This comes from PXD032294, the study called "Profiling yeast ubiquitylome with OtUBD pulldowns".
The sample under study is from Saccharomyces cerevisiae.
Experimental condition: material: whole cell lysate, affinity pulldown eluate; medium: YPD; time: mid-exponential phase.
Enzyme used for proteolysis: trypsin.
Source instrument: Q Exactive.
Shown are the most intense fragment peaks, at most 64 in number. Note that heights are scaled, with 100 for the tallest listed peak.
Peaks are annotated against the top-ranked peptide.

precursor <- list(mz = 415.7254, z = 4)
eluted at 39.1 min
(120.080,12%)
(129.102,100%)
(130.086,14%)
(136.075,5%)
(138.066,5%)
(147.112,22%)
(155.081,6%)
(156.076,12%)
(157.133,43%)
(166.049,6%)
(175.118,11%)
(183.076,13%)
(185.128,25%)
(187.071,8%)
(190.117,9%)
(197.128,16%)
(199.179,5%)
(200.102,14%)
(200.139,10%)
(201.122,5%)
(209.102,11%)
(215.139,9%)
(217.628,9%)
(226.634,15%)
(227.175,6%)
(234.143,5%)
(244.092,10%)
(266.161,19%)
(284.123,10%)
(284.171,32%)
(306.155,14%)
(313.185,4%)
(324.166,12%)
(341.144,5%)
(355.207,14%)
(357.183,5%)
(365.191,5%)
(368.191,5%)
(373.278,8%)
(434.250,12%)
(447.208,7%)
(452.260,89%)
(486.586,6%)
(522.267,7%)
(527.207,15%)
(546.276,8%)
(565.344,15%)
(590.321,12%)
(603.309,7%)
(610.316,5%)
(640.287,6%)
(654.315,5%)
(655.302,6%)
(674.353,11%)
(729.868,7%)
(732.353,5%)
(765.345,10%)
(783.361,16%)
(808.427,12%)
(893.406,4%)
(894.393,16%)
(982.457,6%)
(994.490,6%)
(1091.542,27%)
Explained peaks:
147.112	y1 +K
284.171	y2 +H
355.207	y3 +A
452.260	y4 +P
226.634	y4++
565.344	y5 +L
808.427	y8 +GGE
994.490	y10 +GE
1091.542	y11 +P
546.276	y11++
674.353	y14++ +GAK
185.128	b2 +IA
313.185	b3 +Q
129.102	y1-H2O
130.086	y1-NH3
266.161	y2-H2O
434.250	y4-H2O
729.868	y15-NH3++
157.133	a2
155.081	PG internal
187.071	GE internal
200.102	AQ internal
200.139	AK internal
209.102	AH internal
244.092	GEG internal
284.123	PGE internal
306.155	PAH internal
341.144	PGEG internal
527.207	PGEGGE internal
Proposed sequence: IAQGAKPGEGGELPAHK, probability 0.99
Mods: none; Chemical formula: C72H118N22O23; Theoretical neutral mass: 1658.8740 Da; Precursor error: -0.9 ppm; Intensity explained: 67%; Cleavages seen: 10 of 16; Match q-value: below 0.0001; Protein: Glutamate synthase [NADH] (GLT1, Q12680); Taxon: Saccharomyces cerevisiae; Observed mass: 1658.872 Da; Order not shown by the fragments: I1-A2, G4-K6, G8-E9, G10-E12